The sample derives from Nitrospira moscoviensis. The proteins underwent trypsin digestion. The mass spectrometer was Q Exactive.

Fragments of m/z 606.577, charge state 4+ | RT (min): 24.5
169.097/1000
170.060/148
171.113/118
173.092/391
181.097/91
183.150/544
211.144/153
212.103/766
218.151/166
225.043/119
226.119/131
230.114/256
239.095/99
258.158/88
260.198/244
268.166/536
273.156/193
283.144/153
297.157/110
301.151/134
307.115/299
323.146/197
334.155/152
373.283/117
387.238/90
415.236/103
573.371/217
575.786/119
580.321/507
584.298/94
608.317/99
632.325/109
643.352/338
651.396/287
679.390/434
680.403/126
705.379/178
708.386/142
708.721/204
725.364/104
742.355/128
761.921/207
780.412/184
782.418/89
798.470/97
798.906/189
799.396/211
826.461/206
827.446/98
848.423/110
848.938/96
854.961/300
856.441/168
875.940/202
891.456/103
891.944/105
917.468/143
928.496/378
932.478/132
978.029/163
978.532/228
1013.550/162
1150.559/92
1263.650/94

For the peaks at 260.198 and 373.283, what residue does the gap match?
A difference of 113.085 is observed; it matches leucine or isoleucine (L/I), residue mass 113.084.

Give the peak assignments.
260.198 → y(2) +IK
373.283 → y(3) +L
705.379 → y(12)++
761.921 → y(13)++ +L
854.961 → y(14)++ +W
928.496 → y(15)++ +F
978.029 → y(16)++ +V
1013.550 → y(17)++ +A
708.386 → y(18)+++ +P
173.092 → b(2) +AT
230.114 → b(3) +G
301.151 → b(4) +A
212.103 → b(3)-H2O
283.144 → b(4)-H2O
273.156 → a(4)
226.119 → internal GAP
268.166 → internal PAV
297.157 → internal GAPA
415.236 → internal PAVF
708.721 → y(18)+++ iso1
978.532 → y(16)++ iso1

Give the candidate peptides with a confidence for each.
ATGAPAVFWLNKDRAHDAELIK (99%)

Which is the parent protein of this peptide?
Isocitrate dehydrogenase [NADP] (idh, A0A0K2G8E9), residues 480 to 501.

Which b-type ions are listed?
b2, b3 and b4.

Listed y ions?
y2, y3, y12, y13, y14, y15, y16, y17 and y18.